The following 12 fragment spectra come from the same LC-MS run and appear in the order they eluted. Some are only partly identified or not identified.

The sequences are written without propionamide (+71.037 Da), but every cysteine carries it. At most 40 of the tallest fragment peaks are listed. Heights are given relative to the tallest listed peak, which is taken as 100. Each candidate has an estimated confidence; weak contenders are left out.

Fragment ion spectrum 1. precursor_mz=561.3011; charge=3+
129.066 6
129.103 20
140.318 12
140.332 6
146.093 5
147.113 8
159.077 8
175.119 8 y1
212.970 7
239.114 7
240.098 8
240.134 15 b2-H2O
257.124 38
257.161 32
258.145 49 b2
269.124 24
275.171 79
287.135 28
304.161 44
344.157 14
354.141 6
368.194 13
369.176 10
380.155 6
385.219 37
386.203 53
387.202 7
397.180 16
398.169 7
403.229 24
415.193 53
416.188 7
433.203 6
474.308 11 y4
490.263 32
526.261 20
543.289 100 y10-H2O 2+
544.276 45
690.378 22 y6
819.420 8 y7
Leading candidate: EKLHAVNAEESSVLR
Estimated confidence: fairly confident, 90%

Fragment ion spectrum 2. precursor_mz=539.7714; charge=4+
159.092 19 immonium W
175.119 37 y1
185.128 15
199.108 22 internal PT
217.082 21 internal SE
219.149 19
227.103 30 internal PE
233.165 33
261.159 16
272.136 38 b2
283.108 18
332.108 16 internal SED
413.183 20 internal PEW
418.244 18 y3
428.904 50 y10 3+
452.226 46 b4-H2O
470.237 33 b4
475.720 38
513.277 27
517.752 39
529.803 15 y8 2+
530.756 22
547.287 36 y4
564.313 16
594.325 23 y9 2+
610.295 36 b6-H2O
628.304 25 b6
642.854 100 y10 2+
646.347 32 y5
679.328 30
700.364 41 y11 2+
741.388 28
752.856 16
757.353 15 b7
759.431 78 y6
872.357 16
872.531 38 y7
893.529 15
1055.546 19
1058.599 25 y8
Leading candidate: RDPTASEDPEWILVEKDR
Estimated confidence: confident, 99%

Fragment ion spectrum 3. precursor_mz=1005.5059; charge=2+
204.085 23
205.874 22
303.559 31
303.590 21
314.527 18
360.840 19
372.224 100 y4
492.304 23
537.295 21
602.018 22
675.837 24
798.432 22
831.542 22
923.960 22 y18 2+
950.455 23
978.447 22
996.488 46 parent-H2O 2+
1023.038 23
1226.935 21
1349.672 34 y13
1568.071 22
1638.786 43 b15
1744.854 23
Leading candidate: YPSLSIHGIEGAFHEPGAK
Estimated confidence: tentative, 60%

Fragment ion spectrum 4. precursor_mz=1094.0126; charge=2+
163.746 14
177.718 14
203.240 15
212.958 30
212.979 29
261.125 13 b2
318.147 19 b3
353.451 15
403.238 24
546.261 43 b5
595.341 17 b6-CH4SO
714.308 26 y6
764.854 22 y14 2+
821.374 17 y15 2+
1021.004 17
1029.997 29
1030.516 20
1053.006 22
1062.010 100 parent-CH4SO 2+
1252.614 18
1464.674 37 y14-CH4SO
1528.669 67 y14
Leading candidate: IM[Oxidation]GLDLPDGGHLTHGFM[Oxidation]TDK
Estimated confidence: fairly confident, 90%

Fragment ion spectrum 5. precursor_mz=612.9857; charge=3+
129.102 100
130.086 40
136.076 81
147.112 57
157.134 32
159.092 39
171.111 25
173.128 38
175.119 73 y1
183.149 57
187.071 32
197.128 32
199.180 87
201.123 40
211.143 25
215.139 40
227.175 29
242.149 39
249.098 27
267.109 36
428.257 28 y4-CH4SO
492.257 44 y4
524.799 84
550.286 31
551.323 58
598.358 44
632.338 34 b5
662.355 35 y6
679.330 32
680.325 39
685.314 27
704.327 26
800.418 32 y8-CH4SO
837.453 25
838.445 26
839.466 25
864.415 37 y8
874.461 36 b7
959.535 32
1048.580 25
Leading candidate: KFNEILEVSDGIM[Oxidation]VAR
Estimated confidence: fairly confident, 90%

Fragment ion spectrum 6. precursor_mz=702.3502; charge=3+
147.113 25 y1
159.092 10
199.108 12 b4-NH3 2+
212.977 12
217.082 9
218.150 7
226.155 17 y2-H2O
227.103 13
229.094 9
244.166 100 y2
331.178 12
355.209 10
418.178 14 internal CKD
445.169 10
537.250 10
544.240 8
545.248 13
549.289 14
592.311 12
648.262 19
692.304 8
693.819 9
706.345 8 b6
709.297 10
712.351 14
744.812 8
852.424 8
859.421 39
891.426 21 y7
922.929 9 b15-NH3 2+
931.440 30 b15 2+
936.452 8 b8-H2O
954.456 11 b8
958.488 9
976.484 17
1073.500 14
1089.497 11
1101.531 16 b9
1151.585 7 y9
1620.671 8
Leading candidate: KIGDEYFTFITECKDPK
Estimated confidence: fairly confident, 90%

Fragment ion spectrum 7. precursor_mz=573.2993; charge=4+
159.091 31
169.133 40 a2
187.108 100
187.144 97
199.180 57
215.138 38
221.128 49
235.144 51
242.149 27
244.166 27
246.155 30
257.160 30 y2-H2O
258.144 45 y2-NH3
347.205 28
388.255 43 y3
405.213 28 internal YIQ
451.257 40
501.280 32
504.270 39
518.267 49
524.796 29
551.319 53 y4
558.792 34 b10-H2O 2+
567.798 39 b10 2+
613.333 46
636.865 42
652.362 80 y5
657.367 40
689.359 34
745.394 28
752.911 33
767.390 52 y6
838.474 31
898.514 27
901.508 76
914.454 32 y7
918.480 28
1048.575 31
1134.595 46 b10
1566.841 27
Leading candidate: VPTVSRPYSFIEFDTYIQK
Estimated confidence: fairly confident, 90%

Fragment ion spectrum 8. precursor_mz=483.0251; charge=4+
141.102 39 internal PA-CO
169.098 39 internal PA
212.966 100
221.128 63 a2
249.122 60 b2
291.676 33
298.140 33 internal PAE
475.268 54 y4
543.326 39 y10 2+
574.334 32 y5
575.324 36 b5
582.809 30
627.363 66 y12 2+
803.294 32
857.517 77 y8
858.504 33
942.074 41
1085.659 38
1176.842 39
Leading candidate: TFVNITPAEVGILVGKDR
Estimated confidence: fairly confident, 90%

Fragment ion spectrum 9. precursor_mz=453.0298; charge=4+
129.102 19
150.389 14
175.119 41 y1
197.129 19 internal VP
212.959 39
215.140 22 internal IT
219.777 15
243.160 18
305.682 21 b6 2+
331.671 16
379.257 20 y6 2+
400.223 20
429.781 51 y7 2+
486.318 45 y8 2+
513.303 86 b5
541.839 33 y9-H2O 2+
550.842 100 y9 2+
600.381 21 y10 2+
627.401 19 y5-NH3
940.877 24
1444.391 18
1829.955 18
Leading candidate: DGKIVPVEITISLLRR
Estimated confidence: fairly confident, 90%

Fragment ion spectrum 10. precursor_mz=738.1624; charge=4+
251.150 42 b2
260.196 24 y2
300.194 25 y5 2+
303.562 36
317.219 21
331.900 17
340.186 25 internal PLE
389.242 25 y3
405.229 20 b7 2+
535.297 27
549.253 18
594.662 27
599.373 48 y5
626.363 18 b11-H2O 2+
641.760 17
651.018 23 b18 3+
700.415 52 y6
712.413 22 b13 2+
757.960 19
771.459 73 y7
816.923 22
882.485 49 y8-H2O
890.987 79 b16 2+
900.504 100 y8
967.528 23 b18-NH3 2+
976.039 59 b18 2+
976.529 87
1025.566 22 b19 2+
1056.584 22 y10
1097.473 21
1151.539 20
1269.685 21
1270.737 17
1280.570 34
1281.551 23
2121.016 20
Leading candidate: IHTTDKILPHLPGLEDLGVEATPLELK
Estimated confidence: fairly confident, 90%

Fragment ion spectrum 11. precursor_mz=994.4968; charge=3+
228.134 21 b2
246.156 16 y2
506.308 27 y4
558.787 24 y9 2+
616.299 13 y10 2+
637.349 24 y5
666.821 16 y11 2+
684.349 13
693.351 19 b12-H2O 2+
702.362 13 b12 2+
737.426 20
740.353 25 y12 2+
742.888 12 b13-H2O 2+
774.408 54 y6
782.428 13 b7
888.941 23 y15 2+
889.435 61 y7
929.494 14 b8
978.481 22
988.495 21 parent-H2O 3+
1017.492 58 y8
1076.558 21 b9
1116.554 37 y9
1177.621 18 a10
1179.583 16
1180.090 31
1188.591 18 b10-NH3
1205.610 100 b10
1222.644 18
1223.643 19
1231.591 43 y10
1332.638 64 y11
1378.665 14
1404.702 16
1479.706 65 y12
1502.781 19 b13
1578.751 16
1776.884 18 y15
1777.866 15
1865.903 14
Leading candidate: QVPRPGFFFEPTVFTDVQDHMFIAR
Estimated confidence: confident, 99%

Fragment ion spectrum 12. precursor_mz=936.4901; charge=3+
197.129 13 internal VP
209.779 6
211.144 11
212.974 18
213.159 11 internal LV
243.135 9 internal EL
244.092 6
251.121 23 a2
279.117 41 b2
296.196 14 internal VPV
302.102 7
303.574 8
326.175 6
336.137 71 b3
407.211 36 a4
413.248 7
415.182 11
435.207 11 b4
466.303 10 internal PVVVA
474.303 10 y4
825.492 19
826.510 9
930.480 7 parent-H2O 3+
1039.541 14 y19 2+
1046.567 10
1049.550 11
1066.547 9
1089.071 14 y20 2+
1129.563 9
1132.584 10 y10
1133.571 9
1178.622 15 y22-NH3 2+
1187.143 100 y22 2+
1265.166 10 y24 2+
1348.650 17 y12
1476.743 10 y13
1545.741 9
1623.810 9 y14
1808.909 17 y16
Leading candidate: MFGVPVVVAVNAFKTDTEAELDLVSR
Estimated confidence: fairly confident, 90%

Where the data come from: The sample was prepared from Bos taurus. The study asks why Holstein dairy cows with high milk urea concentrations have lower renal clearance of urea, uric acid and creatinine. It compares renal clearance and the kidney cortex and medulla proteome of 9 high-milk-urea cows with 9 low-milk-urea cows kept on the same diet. Conditions of this sample: strain: German Holstein; material: kidney cortex and medulla; medium: total mixed ration, 15% crude protein. Digestion enzyme: trypsin. Mass spectrometer used: Q Exactive HF.